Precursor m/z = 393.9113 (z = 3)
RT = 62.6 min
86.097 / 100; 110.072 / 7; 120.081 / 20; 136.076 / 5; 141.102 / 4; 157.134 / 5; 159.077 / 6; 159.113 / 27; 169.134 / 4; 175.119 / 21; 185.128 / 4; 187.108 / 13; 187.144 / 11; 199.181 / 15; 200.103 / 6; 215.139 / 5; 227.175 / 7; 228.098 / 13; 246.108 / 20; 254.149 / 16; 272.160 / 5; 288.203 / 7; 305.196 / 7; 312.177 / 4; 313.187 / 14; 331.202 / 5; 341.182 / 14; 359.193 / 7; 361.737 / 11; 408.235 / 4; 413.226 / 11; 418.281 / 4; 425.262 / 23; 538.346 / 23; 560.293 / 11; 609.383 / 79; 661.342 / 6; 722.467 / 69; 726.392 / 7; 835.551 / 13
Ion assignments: 86.097 imm(L/I), 110.072 imm(H), 157.134 internal IA-CO, 159.077 internal GT, 159.113 a2+, 175.119 y1+, 185.128 internal IA, 187.108 b2+, 187.144 internal TI-CO, 199.181 internal II-CO, 215.139 internal TI, 227.175 internal II, 228.098 internal SGT-H2O, 246.108 internal SGT, 254.149 internal GTI-H2O, 272.160 internal GTI, 288.203 y2+, 305.196 y5++, 359.193 internal SGTI, 361.737 y6++, 408.235 y3-NH3+, 418.281 y7++, 425.262 y3+, 538.346 y4+, 609.383 y5+, 722.467 y6+, 835.551 y7+
Rank 1: VSGTIIAIHIR (confidence 99%)
Chemical formula: C53H94N16O14
Monoisotopic mass: 1178.7135 Da
Precursor mass error: -1.2 ppm
Matched intensity: 83%
Bond coverage: 8 of 10
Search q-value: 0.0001
Stretches of unproven order: V1-S2, G3-T4

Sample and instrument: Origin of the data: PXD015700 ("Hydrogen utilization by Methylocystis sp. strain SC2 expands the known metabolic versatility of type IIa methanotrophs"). The sample was taken from Methylocystis hydrogenophila. Protease used: trypsin. The mass spectrometer was Q Exactive.